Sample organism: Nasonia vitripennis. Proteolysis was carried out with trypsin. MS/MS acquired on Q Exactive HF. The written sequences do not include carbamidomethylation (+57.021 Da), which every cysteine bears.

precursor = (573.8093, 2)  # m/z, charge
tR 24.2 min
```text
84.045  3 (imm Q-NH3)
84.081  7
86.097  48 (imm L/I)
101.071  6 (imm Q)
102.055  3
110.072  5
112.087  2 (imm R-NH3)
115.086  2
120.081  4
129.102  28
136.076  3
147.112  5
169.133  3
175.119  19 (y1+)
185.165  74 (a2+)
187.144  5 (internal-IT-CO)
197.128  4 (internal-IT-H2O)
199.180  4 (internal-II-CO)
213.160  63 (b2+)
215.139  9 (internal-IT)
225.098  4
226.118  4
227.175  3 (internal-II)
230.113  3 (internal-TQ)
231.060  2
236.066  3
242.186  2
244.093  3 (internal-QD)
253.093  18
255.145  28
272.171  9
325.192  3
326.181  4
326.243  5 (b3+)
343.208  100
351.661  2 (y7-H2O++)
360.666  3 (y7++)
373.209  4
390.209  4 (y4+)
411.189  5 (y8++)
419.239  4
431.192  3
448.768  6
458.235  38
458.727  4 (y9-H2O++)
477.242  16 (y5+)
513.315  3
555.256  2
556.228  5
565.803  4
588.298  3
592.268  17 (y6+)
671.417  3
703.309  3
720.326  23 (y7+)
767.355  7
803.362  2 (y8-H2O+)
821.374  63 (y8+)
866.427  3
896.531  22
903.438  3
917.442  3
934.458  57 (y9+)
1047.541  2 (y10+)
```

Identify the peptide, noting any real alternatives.
#1 VIITQDSGGTR (99%)

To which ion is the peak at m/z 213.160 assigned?
For m/z 213.160, the assignment is b2+: the first 2 residues (VI), charge 1+.

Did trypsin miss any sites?
No missed sites.

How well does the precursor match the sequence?
Calc. m/z 573.8093, error 0.0 ppm.

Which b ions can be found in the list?
b2 and b3.